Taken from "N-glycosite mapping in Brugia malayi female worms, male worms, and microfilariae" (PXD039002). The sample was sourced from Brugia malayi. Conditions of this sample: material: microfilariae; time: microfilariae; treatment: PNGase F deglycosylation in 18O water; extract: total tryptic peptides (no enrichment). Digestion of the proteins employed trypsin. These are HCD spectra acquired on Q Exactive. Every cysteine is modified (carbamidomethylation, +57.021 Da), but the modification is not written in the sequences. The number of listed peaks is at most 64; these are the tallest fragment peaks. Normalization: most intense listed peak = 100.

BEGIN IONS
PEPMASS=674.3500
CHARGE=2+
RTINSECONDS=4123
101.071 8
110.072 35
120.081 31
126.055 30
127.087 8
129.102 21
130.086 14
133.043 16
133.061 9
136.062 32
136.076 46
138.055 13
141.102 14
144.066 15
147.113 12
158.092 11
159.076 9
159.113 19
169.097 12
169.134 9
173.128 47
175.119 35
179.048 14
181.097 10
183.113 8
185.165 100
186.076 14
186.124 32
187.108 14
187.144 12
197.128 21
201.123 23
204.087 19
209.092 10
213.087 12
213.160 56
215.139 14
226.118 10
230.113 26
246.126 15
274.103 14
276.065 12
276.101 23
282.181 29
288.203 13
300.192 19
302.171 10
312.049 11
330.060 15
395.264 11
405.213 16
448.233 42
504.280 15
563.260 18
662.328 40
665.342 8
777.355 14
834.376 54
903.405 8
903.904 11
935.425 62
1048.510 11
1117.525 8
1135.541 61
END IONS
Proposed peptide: LVSLTGDVDCIR, 0.99
Modifications: only the fixed ones; Calculated monoisotopic mass: 1346.6864 Da; Intensity explained: 60%; Cleavages seen: 10 of 11; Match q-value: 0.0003; From protein: KH domain containing protein (Bma-nova-1, A0A4E9FP06); Residues: 543-554
Peak assignments: 175.119 -> y1; 288.203 -> y2; 448.233 -> y3; 563.260 -> y4; 662.328 -> y5; 777.355 -> y6; 834.376 -> y7; 935.425 -> y8; 1048.510 -> y9; 1135.541 -> y10; 213.160 -> b2; 300.192 -> b3; 158.092 -> y1-17; 1117.525 -> y10-18; 282.181 -> b3-18; 395.264 -> b4-18; 185.165 -> a2; 665.342 -> p-18^2+; 159.076 -> int TG; 159.113 -> int VS-28; 169.097 -> int VS-18; 173.128 -> int SL-28; 183.113 -> int SL-18; 187.108 -> int VS; 187.144 -> int LT-28; 197.128 -> int LT-18; 201.123 -> int SL; 215.139 -> int LT; 274.103 -> int TGD; 276.065 -> int DC; 302.171 -> int SLT; 133.043 -> immonium C(cam)